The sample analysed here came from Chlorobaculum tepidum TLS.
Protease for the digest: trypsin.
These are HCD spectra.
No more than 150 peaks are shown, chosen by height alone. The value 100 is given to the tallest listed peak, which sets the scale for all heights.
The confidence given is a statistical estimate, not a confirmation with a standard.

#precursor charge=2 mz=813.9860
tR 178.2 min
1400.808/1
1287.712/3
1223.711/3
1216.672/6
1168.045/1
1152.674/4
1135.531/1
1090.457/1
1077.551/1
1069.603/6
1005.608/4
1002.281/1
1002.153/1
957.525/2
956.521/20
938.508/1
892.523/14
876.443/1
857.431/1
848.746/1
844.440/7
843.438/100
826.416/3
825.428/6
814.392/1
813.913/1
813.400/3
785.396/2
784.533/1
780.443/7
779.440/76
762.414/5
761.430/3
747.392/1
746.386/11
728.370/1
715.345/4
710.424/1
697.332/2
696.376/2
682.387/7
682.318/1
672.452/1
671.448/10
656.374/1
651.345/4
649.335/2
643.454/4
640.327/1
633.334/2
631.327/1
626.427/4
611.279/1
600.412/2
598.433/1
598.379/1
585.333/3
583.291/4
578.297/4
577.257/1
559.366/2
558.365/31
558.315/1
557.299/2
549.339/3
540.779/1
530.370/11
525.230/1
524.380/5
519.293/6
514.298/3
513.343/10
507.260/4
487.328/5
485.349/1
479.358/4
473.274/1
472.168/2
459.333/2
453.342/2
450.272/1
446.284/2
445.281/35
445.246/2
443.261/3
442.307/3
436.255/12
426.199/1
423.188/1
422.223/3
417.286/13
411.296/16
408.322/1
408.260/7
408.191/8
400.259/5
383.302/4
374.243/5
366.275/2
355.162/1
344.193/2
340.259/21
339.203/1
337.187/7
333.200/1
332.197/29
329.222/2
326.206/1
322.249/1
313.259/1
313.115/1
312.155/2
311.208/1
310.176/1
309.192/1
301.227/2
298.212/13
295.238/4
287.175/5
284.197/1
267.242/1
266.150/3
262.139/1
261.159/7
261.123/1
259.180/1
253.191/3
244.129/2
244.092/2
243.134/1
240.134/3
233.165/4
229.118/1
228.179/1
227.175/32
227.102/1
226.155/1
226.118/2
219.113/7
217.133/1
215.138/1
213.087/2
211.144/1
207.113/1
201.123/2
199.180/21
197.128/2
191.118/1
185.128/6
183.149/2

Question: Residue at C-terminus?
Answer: Lysine (K)

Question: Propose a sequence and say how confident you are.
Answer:
- LILAFILPPAAVM[+15.9949]NK: near certain

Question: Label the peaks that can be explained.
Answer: int. LP-CO = 183.149 | int. LA = 185.128 | int. AF-CO = 191.118 | a2+ = 199.180 | int. LP = 211.144 | int. AF = 219.113 | b2+ = 227.175 | b2+ iso1 = 228.179 | int. PAA = 240.134 | y2-NH3+ = 244.129 | y2+ = 261.159 | int. PPA = 266.150 | int. ILA = 298.212 | b3-H2O+ = 322.249 | int. LAF = 332.197 | int. LAF iso1 = 333.200 | int. PPAA = 337.187 | int. PAAV = 339.203 | b3+ = 340.259 | y3-CH4SO+ = 344.193 | int. FIL = 374.243 | a4+ = 383.302 | y3+ = 408.191 | b4+ = 411.296 | y8++ = 422.223 | int. PPAAV = 436.255 | y4-CH4SO+ = 443.261 | int. ILAF = 445.281 | int. ILAF iso1 = 446.284 | y4+ = 507.260 | y5-CH4SO+ = 514.298 | a5+ = 530.370 | b5+ = 558.365 | b5+ iso1 = 559.366 | y5+ = 578.297 | int. PPAAVM[+15.9949] = 583.291 | y6-CH4SO+ = 585.333 | a6+ = 643.454 | y6+ = 649.335 | b6+ = 671.448 | b6+ iso1 = 672.452 | y7-CH4SO+ = 682.387 | y7+ = 746.386 | y7+ iso1 = 747.392 | y8-CH4SO+ = 779.440 | y8-CH4SO+ iso1 = 780.443 | b7+ = 784.533 | y8-NH3+ = 826.416 | y8+ = 843.438 | y8+ iso1 = 844.440 | y9-CH4SO+ = 892.523 | y9+ = 956.521 | y9+ iso1 = 957.525 | y10-CH4SO+ = 1005.608 | y10+ = 1069.603 | y11-CH4SO+ = 1152.674 | y11+ = 1216.672 | y12-CH4SO+ = 1223.711 | y12+ = 1287.712 | y13+ = 1400.808